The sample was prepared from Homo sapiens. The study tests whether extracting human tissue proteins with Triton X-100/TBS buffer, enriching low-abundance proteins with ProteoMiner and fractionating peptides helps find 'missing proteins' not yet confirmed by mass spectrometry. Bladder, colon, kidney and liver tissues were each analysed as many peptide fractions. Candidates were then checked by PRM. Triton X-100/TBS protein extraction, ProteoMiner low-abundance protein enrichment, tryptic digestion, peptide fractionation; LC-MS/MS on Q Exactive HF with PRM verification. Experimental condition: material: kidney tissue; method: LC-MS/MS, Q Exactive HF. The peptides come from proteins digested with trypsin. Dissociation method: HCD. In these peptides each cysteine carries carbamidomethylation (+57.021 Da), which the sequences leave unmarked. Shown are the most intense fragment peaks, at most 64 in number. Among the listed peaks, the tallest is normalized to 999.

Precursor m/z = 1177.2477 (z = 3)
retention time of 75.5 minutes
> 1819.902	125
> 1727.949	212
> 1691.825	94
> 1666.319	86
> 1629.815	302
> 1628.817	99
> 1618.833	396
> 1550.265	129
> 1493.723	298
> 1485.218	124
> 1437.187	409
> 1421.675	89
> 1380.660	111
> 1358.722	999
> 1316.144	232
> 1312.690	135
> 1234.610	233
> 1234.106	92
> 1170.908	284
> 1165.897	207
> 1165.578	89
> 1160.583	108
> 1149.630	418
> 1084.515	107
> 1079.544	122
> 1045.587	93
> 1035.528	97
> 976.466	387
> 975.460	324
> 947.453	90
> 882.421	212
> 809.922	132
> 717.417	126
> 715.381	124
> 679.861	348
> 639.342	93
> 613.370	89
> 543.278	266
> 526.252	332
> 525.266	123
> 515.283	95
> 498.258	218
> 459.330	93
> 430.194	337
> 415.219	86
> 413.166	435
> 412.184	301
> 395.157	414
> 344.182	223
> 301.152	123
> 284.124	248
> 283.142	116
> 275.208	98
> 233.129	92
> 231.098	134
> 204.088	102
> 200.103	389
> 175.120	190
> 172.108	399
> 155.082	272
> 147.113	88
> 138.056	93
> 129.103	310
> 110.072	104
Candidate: QATEILNEYFYSHLSNPYPSEEAKEELAKK selected as M+1 [90%]
Formula: C159H238N38O53; Matched intensity: 65%
Matched peaks: {"147.113": "y1", "275.208": "y2", "459.330": "y4", "717.417": "y6", "1045.587": "y9", "1358.722": "y12", "679.861": "y12^2", "1618.833": "y14", "809.922": "y14^2", "1819.902": "y16", "1035.528": "y18^2", "1160.583": "y20^2", "1234.106": "y21^2", "1437.187": "y24^2", "1493.723": "y25^2", "1550.265": "y26^2", "200.103": "b2", "301.152": "b3", "430.194": "b4", "543.278": "b5", "1691.825": "b29^2", "129.103": "y1-H2O", "1485.218": "y25-NH3^2", "283.142": "b3-H2O", "284.124": "b3-NH3", "412.184": "b4-H2O", "413.166": "b4-NH3", "525.266": "b5-H2O", "526.252": "b5-NH3", "639.342": "b6-NH3", "882.421": "b8-NH3", "172.108": "a2", "515.283": "a5", "1170.908": "p-H2O^3", "231.098": "int. TE", "344.182": "int. TEI", "415.219": "int. ATEI", "110.072": "H immonium", "1234.610": "y21^2 M+1"}